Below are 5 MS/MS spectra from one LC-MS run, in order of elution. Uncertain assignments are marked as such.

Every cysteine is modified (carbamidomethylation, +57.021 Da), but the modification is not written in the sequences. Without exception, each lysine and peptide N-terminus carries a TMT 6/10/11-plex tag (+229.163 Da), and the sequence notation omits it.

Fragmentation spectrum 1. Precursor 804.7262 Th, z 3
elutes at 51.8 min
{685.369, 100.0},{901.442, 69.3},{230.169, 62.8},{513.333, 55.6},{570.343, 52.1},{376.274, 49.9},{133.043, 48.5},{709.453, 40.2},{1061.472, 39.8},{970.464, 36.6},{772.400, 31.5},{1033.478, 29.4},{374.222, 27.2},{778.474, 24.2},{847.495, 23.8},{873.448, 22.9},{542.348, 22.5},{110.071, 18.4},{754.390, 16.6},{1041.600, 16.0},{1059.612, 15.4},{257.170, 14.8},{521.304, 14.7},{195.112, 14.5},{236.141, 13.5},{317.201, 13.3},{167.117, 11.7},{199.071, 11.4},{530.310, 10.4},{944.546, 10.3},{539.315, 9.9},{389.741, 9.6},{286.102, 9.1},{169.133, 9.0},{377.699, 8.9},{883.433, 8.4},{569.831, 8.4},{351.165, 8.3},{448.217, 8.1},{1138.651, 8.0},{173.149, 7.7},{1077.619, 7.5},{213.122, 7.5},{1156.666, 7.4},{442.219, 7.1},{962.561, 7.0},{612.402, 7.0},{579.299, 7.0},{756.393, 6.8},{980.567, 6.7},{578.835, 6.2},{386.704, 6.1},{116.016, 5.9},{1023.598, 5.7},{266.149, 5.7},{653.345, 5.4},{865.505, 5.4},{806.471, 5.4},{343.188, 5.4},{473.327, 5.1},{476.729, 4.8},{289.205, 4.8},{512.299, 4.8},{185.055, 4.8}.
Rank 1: SGPVDSECPPPPSS(ph)PVHK - 98%
Protein: Actin filament-associated protein 1 (AFAP1, Q8N556); Peptide ends: one end was not made by the enzyme
Explained peaks:
{685.369, 100.0} b5+,{901.442, 69.3} b7+,{230.169, 62.8} whole tag,{513.333, 55.6} y2+,{570.343, 52.1} b4+,{376.274, 49.9} y1+,{133.043, 48.5} immonium C(cam),{709.453, 40.2} y4+,{1061.472, 39.8} b8+,{970.464, 36.6} ?,{772.400, 31.5} b6+,{1033.478, 29.4} a8+,{374.222, 27.2} b2+,{778.474, 24.2} y5-H3PO4+,{847.495, 23.8} ?,{873.448, 22.9} a7+,{542.348, 22.5} a4+,{110.071, 18.4} immonium H,{754.390, 16.6} b6-H2O+,{1041.600, 16.0} ?,{1059.612, 15.4} y8-H3PO4+,{257.170, 14.8} y2++,{521.304, 14.7} ?,{195.112, 14.5} internal-PP,{236.141, 13.5} ?,{317.201, 13.3} b1+,{167.117, 11.7} internal-PP-CO,{199.071, 11.4} ?,{530.310, 10.4} y8-H3PO4++,{944.546, 10.3} ?,{539.315, 9.9} ?,{389.741, 9.6} y5-H3PO4++,{286.102, 9.1} ?,{169.133, 9.0} ?,{377.699, 8.9} ?,{883.433, 8.4} b7-H2O+,{569.831, 8.4} ?,{351.165, 8.3} ?,{448.217, 8.1} ?,{1138.651, 8.0} ?,{173.149, 7.7} ?,{1077.619, 7.5} ?,{213.122, 7.5} ?,{1156.666, 7.4} y9-H3PO4+,{442.219, 7.1} ?,{962.561, 7.0} y7-H3PO4+,{612.402, 7.0} y3+,{579.299, 7.0} y8++,{756.393, 6.8} ?,{980.567, 6.7} ?,{578.835, 6.2} y9-H3PO4++,{386.704, 6.1} ?,{116.016, 5.9} ?,{1023.598, 5.7} ?,{266.149, 5.7} ?,{653.345, 5.4} ?,{865.505, 5.4} y6-H3PO4+,{806.471, 5.4} ?,{343.188, 5.4} ?,{473.327, 5.1} ?,{476.729, 4.8} ?,{289.205, 4.8} a1+,{512.299, 4.8} ?,{185.055, 4.8} ?.

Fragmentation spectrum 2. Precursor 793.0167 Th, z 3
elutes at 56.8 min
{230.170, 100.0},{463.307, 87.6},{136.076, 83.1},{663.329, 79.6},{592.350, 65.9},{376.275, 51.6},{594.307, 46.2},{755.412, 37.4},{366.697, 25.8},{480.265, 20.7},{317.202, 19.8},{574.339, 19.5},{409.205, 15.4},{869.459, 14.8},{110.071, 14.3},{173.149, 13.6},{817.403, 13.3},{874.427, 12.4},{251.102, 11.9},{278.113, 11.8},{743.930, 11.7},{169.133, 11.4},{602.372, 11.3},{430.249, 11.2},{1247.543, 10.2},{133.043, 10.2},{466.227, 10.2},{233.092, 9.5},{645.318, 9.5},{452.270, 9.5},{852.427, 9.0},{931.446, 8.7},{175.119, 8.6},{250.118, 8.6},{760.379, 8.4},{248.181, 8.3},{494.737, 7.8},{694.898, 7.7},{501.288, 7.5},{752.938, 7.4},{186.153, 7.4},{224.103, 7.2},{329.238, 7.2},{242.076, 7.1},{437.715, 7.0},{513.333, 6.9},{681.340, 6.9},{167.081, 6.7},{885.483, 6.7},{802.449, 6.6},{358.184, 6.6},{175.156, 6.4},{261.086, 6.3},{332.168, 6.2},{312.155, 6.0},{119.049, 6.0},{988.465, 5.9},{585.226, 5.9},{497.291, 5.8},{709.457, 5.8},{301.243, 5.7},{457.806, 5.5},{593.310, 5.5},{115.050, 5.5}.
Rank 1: SYNS(ph)PGGGGGSDYNYESK - 99%
Protein: Interleukin enhancer-binding factor 3 (ILF3, Q12906); Peptide ends: one end was not made by the enzyme
Explained peaks:
{230.170, 100.0} whole tag,{463.307, 87.6} y2+,{136.076, 83.1} immonium Y,{663.329, 79.6} b4-H3PO4+,{592.350, 65.9} y3+,{376.275, 51.6} y1+,{594.307, 46.2} b3+,{755.412, 37.4} y4+,{366.697, 25.8} ?,{480.265, 20.7} b2+,{317.202, 19.8} b1+,{574.339, 19.5} y3-H2O+,{409.205, 15.4} ?,{869.459, 14.8} y5+,{110.071, 14.3} ?,{173.149, 13.6} ?,{817.403, 13.3} b6-H3PO4+,{874.427, 12.4} b7-H3PO4+,{251.102, 11.9} ?,{278.113, 11.8} internal-YN,{743.930, 11.7} ?,{169.133, 11.4} ?,{602.372, 11.3} ?,{430.249, 11.2} ?,{1247.543, 10.2} b12-H3PO4+,{133.043, 10.2} ?,{466.227, 10.2} ?,{233.092, 9.5} ?,{645.318, 9.5} ?,{452.270, 9.5} a2+,{852.427, 9.0} y5-NH3+,{931.446, 8.7} b8-H3PO4+,{175.119, 8.6} ?,{250.118, 8.6} internal-YN-CO,{760.379, 8.4} b5-H3PO4+,{248.181, 8.3} ?,{494.737, 7.8} ?,{694.898, 7.7} ?,{501.288, 7.5} ?,{752.938, 7.4} ?,{186.153, 7.4} ?,{224.103, 7.2} ?,{329.238, 7.2} ?,{242.076, 7.1} ?,{437.715, 7.0} ?,{513.333, 6.9} ?,{681.340, 6.9} ?,{167.081, 6.7} ?,{885.483, 6.7} ?,{802.449, 6.6} ?,{358.184, 6.6} ?,{175.156, 6.4} ?,{261.086, 6.3} ?,{332.168, 6.2} ?,{312.155, 6.0} ?,{119.049, 6.0} ?,{988.465, 5.9} b9-H3PO4+,{585.226, 5.9} ?,{497.291, 5.8} ?,{709.457, 5.8} ?,{301.243, 5.7} ?,{457.806, 5.5} ?,{593.310, 5.5} ?,{115.050, 5.5} internal-GG.

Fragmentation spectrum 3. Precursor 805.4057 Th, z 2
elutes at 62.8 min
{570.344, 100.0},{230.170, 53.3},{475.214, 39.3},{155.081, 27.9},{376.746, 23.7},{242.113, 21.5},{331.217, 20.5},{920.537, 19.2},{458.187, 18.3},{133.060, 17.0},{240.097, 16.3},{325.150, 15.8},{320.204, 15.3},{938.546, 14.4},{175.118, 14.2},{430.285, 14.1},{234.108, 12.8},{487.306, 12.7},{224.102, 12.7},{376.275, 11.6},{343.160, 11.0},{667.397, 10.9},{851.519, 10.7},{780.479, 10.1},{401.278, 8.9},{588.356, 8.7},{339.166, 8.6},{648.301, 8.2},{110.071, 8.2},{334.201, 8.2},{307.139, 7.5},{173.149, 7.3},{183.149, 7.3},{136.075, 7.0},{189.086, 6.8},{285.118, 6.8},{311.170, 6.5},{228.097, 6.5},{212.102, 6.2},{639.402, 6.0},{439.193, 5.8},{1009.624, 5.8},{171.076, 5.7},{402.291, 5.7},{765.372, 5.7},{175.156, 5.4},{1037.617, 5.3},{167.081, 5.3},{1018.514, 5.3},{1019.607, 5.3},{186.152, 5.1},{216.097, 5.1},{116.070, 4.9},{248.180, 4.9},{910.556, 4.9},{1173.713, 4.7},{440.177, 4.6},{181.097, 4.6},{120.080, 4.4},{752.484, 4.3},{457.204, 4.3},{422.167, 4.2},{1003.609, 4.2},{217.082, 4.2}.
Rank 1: TVGT(ph)PIASVPGSTN - 98%
Protein: 26S proteasome non-ATPase regulatory subunit 1 (PSMD1, Q99460); Peptide ends: one end was not made by the enzyme
Explained peaks:
{570.344, 100.0} b4-H3PO4+,{230.170, 53.3} whole tag,{475.214, 39.3} y5+,{155.081, 27.9} internal-PG,{376.746, 23.7} ?,{242.113, 21.5} internal-PGS,{331.217, 20.5} b1+,{920.537, 19.2} ?,{458.187, 18.3} y5-NH3+,{133.060, 17.0} y1+,{240.097, 16.3} ?,{325.150, 15.8} ?,{320.204, 15.3} ?,{938.546, 14.4} b8-H3PO4+,{175.118, 14.2} ?,{430.285, 14.1} b2+,{234.108, 12.8} y2+,{487.306, 12.7} b3+,{224.102, 12.7} internal-PGS-H2O,{376.275, 11.6} ?,{343.160, 11.0} internal-PGST,{667.397, 10.9} b5-H3PO4+,{851.519, 10.7} b7-H3PO4+,{780.479, 10.1} b6-H3PO4+,{401.278, 8.9} ?,{588.356, 8.7} ?,{339.166, 8.6} ?,{648.301, 8.2} ?,{110.071, 8.2} ?,{334.201, 8.2} ?,{307.139, 7.5} ?,{173.149, 7.3} ?,{183.149, 7.3} ?,{136.075, 7.0} ?,{189.086, 6.8} internal-ST,{285.118, 6.8} ?,{311.170, 6.5} ?,{228.097, 6.5} ?,{212.102, 6.2} ?,{639.402, 6.0} ?,{439.193, 5.8} ?,{1009.624, 5.8} ?,{171.076, 5.7} internal-ST-H2O,{402.291, 5.7} a2+,{765.372, 5.7} b5+,{175.156, 5.4} ?,{1037.617, 5.3} b9-H3PO4+,{167.081, 5.3} ?,{1018.514, 5.3} b8-H2O+,{1019.607, 5.3} ?,{186.152, 5.1} ?,{216.097, 5.1} y2-H2O+,{116.070, 4.9} ?,{248.180, 4.9} ?,{910.556, 4.9} ?,{1173.713, 4.7} ?,{440.177, 4.6} ?,{181.097, 4.6} ?,{120.080, 4.4} ?,{752.484, 4.3} ?,{457.204, 4.3} y5-H2O+,{422.167, 4.2} ?,{1003.609, 4.2} ?,{217.082, 4.2} y2-NH3+.

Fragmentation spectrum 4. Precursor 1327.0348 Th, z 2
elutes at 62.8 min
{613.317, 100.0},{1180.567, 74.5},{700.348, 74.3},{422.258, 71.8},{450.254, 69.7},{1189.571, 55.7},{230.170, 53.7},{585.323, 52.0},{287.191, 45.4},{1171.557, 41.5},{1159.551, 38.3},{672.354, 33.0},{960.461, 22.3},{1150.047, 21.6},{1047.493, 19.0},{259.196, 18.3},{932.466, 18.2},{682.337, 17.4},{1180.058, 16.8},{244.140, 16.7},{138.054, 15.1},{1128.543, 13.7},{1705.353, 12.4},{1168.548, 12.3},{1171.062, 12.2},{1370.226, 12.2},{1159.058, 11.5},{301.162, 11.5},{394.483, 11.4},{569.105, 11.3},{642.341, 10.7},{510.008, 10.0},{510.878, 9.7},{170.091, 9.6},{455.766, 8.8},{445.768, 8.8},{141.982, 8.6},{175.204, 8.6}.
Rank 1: GYYSPYS(ph)VS(ph)GSGSTAGSRTGS(ph)R - 25%; else GYYSPYS(ph)VS(ph)GSGSTAGS(ph)RTGSR - 15%; else GYYSPYS(ph)VS(ph)GSGSTAGSRT(ph)GSR - 10%; else GYYSPYS(ph)VS(ph)GSGS(ph)TAGSRTGSR - 5%; else something unlisted - 45%
Explained peaks (top candidate):
{613.317, 100.0} b3+,{1180.567, 74.5} ?,{700.348, 74.3} b4+,{422.258, 71.8} a2+,{450.254, 69.7} b2+,{1189.571, 55.7} ?,{230.170, 53.7} whole tag,{585.323, 52.0} a3+,{287.191, 45.4} b1+,{1171.557, 41.5} ?,{1159.551, 38.3} ?,{672.354, 33.0} a4+,{960.461, 22.3} b6+,{1150.047, 21.6} ?,{1047.493, 19.0} ?,{259.196, 18.3} a1+,{932.466, 18.2} a6+,{682.337, 17.4} b4-H2O+,{1180.058, 16.8} ?,{244.140, 16.7} y2-H3PO4+,{138.054, 15.1} ?,{1128.543, 13.7} b8-H3PO4+,{1705.353, 12.4} ?,{1168.548, 12.3} ?,{1171.062, 12.2} ?,{1370.226, 12.2} ?,{1159.058, 11.5} ?,{301.162, 11.5} y3-H3PO4+,{394.483, 11.4} ?,{569.105, 11.3} ?,{642.341, 10.7} ?,{510.008, 10.0} ?,{510.878, 9.7} ?,{170.091, 9.6} ?,{455.766, 8.8} ?,{445.768, 8.8} ?,{141.982, 8.6} ?,{175.204, 8.6} ?.

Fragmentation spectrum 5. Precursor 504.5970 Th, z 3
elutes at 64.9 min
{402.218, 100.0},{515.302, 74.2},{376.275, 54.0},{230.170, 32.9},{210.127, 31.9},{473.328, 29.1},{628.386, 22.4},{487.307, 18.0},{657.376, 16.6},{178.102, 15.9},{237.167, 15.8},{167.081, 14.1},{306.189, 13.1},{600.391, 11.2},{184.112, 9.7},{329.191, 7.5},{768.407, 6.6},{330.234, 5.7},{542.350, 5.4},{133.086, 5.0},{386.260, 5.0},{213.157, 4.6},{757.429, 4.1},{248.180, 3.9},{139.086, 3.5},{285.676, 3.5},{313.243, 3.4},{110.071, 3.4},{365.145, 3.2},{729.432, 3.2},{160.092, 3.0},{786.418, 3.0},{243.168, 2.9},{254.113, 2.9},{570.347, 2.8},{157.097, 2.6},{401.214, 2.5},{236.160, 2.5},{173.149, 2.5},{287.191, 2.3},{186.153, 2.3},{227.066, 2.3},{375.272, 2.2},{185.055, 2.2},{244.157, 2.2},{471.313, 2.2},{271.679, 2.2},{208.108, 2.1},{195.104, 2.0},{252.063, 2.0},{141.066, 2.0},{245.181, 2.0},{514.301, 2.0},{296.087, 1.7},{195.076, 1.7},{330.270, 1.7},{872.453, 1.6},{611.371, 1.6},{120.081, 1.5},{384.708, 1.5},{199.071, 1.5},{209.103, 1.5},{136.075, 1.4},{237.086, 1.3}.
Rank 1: GDLLEDS(ph)PK - 99%
Protein: Hepatoma-derived growth factor (HDGF, P51858); Peptide ends: one end was not made by the enzyme
Explained peaks:
{402.218, 100.0} b2+,{515.302, 74.2} b3+,{376.275, 54.0} y1+,{230.170, 32.9} whole tag,{210.127, 31.9} ?,{473.328, 29.1} y2+,{628.386, 22.4} b4+,{487.307, 18.0} a3+,{657.376, 16.6} y4-H3PO4+,{178.102, 15.9} ?,{237.167, 15.8} y2++,{167.081, 14.1} ?,{306.189, 13.1} ?,{600.391, 11.2} a4+,{184.112, 9.7} ?,{329.191, 7.5} y4-H3PO4++,{768.407, 6.6} ?,{330.234, 5.7} ?,{542.350, 5.4} y3-H3PO4+,{133.086, 5.0} ?,{386.260, 5.0} ?,{213.157, 4.6} ?,{757.429, 4.1} b5+,{248.180, 3.9} ?,{139.086, 3.5} ?,{285.676, 3.5} ?,{313.243, 3.4} ?,{110.071, 3.4} ?,{365.145, 3.2} ?,{729.432, 3.2} a5+,{160.092, 3.0} ?,{786.418, 3.0} y5-H3PO4+,{243.168, 2.9} ?,{254.113, 2.9} ?,{570.347, 2.8} ?,{157.097, 2.6} ?,{401.214, 2.5} ?,{236.160, 2.5} ?,{173.149, 2.5} ?,{287.191, 2.3} b1+,{186.153, 2.3} ?,{227.066, 2.3} ?,{375.272, 2.2} ?,{185.055, 2.2} ?,{244.157, 2.2} ?,{471.313, 2.2} ?,{271.679, 2.2} y3-H3PO4++,{208.108, 2.1} ?,{195.104, 2.0} ?,{252.063, 2.0} ?,{141.066, 2.0} ?,{245.181, 2.0} ?,{514.301, 2.0} ?,{296.087, 1.7} ?,{195.076, 1.7} ?,{330.270, 1.7} ?,{872.453, 1.6} b6+,{611.371, 1.6} ?,{120.081, 1.5} ?,{384.708, 1.5} ?,{199.071, 1.5} ?,{209.103, 1.5} ?,{136.075, 1.4} ?,{237.086, 1.3} ?.

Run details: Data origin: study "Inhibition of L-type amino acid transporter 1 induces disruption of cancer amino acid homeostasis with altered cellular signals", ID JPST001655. This sample is of Homo sapiens origin. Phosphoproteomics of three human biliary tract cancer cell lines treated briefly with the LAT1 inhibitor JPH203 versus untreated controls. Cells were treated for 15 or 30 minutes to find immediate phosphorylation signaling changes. Sample conditions: material: biliary tract cancer cells; strain: KKU-100; time: 15 min; extract: Fe(III)-IMAC phosphopeptide enrichment. Digestion: trypsin. Analysis was carried out on Q Exactive.